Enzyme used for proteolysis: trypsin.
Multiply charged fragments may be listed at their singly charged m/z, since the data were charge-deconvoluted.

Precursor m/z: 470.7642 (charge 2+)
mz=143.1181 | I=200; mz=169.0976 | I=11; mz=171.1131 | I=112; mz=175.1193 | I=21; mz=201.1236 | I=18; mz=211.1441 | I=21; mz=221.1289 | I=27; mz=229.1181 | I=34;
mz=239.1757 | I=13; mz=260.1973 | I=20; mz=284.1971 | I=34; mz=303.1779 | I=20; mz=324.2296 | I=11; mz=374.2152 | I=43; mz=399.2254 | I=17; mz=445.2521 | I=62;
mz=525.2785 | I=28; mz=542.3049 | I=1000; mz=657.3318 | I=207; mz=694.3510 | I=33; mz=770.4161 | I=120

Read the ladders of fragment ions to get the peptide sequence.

Charge 2+ and m/z 470.7642 put the neutral mass of the precursor at 939.514 Da.

y ladder as read from the C-terminus, with water plus a proton (19.018) as the base:
y1 175.1193: +156.1015 = R
y 303.1779: +128.0586 = possibly Q, or A + G
y 374.2152: +71.0373 = A
y 445.2521: +71.0369 = A
y 542.3049: +97.0528 = P
y 657.3318: +115.0269 = D
y 770.4161: +113.0843 = L/I
Intact peptide (MH+) less the final y ion: 170.11 = possibly A + V, or G + L/I

b ions, from the N-terminus, starting at a proton (1.007):
b2 171.1131: +170.1058 = possibly A + V, or G + L/I
b3 284.1971: +113.0840 = L/I
b4 399.2254: +115.0283 = D

Together the steps give <170.1058>LDPAA<128.0586>R, with each open stretch written as its mass. I and L are not distinguished.

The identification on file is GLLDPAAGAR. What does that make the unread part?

The gap of 170.1058 is GL, calculated 170.106.
The gap of 128.0586 is GA, calculated 128.059.
Its calculated mass is 939.514 Da, and the precursor gives 939.514.

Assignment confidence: very high, 99%
Assignments: 143.12: a2, 169.10: int PA, 171.11: b2, 175.12: y1, 201.12: int LD-CO, 229.12: int LD, 284.20: b3, 303.18: y3, 374.22: y4, 399.23: b4, 445.25: y5, 525.28: y6-NH3, 542.30: y6, 657.33: y7, 770.42: y8